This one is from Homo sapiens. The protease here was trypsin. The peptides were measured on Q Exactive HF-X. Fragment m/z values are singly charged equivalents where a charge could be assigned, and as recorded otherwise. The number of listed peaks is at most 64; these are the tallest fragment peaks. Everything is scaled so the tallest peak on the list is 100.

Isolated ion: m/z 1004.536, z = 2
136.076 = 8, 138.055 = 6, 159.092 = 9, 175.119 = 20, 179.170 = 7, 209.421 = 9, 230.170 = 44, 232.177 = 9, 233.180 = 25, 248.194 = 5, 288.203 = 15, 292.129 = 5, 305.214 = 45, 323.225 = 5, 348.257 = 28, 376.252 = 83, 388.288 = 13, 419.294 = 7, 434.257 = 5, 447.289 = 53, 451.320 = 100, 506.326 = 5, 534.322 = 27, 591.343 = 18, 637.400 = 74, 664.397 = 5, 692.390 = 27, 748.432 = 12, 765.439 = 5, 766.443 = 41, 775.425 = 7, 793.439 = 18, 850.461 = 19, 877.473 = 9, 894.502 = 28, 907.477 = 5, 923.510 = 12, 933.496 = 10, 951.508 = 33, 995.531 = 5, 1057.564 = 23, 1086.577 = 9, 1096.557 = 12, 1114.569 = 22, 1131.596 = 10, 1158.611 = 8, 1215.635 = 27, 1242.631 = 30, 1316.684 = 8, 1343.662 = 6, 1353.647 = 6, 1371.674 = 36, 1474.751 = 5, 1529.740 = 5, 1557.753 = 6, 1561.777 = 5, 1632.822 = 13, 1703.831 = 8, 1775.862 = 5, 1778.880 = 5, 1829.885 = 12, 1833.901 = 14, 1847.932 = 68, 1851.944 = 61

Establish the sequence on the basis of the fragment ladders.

The uncharged mass of the precursor at m/z 1004.536 (2+) is 2007.057 Da.

y fragments, read from the C-terminus, starting with one water and one proton (19.018):
y1 451.320: +432.302 = K(+304.21)
y2 637.400: +186.080 = W
y3 766.443: +129.043 = E
y4 894.502: +128.059 = Q
y5 1057.564: +163.062 = Y
y6 1158.611: +101.047 = T
y7 1215.635: +57.024 = G
y8 1316.684: +101.049 = T
y10 1474.751: +158.067 = a gap, perhaps A + S, or G + T
y11 1561.777: +87.026 = S
y12 1632.822: +71.045 = A
From the last y ion up to MH+: 375.24 = A with the terminal +304.21

The b-ion series, read from the N-terminus, with a start of 1.007 (one proton):
b1 376.252: +375.245 = A with the terminal +304.21
b2 447.289: +71.037 = A
b3 534.322: +87.033 = S
b4 591.343: +57.021 = G
b5 692.390: +101.047 = T
b6 793.439: +101.049 = T
b7 850.461: +57.022 = G
b8 951.508: +101.047 = T
b9 1114.569: +163.061 = Y
b10 1242.631: +128.062 = Q
b11 1371.674: +129.043 = E
b12 1557.753: +186.079 = W
Whole peptide (MH+, less water) minus the last b ion: 432.30 = K(+304.21)

The match is (+304.21)-AASGTTGTYQEWK(+304.21) (calculated mass 2007.056 Da).

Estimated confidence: 99%
Peak labels:
ion	m/z
y1	451.320
y2	637.400
y3	766.443
y4	894.502
y5	1057.564
y6	1158.611
y7	1215.635
y8	1316.684
y10	1474.751
y11	1561.777
y12	1632.822
b1	376.252
b2	447.289
b3	534.322
b4	591.343
b5	692.390
b6	793.439
b7	850.461
b8	951.508
b9	1114.569
b10	1242.631
b11	1371.674
b12	1557.753
y3-H2O	748.432
y4-NH3	877.473
b6-H2O	775.425
b8-H2O	933.496
b9-H2O	1096.557
a1	348.257
a2	419.294
a3	506.326
a5	664.397
a6	765.439
a8	923.510
a9	1086.577
precursor-H2O 2+	995.531
internal YQ	292.129
imm. Y	136.076
imm. W	159.092
tag ion	305.214